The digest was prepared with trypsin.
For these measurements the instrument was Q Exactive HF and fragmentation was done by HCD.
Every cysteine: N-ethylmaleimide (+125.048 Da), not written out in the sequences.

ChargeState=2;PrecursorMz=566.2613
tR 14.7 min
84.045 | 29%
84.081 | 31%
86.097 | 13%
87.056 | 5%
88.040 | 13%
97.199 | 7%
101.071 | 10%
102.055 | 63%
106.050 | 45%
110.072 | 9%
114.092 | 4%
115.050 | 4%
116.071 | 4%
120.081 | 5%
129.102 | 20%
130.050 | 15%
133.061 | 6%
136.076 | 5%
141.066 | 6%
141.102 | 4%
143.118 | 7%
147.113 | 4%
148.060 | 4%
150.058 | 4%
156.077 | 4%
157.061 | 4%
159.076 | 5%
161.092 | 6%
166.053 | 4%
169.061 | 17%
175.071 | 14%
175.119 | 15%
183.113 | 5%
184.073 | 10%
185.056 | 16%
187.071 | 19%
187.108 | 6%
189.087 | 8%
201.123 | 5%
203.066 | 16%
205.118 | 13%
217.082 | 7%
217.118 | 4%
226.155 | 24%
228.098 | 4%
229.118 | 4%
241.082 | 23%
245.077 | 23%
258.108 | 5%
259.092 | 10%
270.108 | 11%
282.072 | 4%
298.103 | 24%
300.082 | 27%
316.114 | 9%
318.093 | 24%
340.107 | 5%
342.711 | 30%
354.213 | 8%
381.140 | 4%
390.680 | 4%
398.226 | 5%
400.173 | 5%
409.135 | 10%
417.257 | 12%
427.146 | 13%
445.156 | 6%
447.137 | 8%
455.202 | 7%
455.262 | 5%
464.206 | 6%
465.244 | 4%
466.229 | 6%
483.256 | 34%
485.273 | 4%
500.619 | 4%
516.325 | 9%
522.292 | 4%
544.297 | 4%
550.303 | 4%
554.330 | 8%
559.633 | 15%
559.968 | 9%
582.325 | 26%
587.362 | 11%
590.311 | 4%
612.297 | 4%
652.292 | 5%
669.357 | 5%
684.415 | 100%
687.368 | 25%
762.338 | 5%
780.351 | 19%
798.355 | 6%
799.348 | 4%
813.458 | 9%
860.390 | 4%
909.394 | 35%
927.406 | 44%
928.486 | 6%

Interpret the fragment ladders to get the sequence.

The 2+ precursor ion, m/z 566.2613, has neutral mass 1130.508 Da.

Beginning at water plus a proton (19.018), read the y ions from the C-terminus:
y1 106.050: +87.032 = S
y2 205.118: +99.068 = V
y? 590.311: +385.193 = an open gap
y? 687.368: +97.057 = P
Mass difference, last y ion to MH+: 444.15 = an open gap

Series: b; read from: N-terminus; start: a proton (1.007):
b? 187.071: +186.064 = a mass that would fit W, or A + D, or E + G
b? 316.114: +129.043 = E
b? 445.156: +129.042 = E
b? 798.355: +353.199 = an open gap
b? 927.406: +129.051 = E
Step from the last b ion to MH+ less water: 186.10 = a mass that would fit W, or S + V

Joining the ladders at b 798.355 and y 590.311: 256.14 = a mass that would fit K + Q

So far the sequence reads [gap 186.064]EEP[gap 256.14]EVS, with masses in place of the unread parts.

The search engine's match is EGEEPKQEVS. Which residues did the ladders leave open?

186.064 = EG (calculated 186.064)
256.14 = KQ (calculated 256.154)
Peptide mass: 1130.509 Da (calculated).

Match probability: 0.99
Identified fragments:
a1 102.055
y1 106.050
b8 927.406
b8-18 909.394
internal-EPKQ 483.256
Imm-K-17 84.081
Imm-E-18 84.045
internal-PKQEV 582.325
y6 687.368
b3-18 298.103
b7-18 780.351
b2 187.071
b2-18 169.061
b4-18 427.146
y1-18 88.040
y2 205.118
Imm-Q 101.071
b3 316.114
internal-PKQ 354.213
b8-18^2+ 455.202
b7 798.355
y2-18 187.108
b4 445.156
b8^2+ 464.206
a2 159.076
y6-18 669.357
b6-18 652.292
internal-KQEV 485.273
b7-18^2+ 390.680
y5 590.311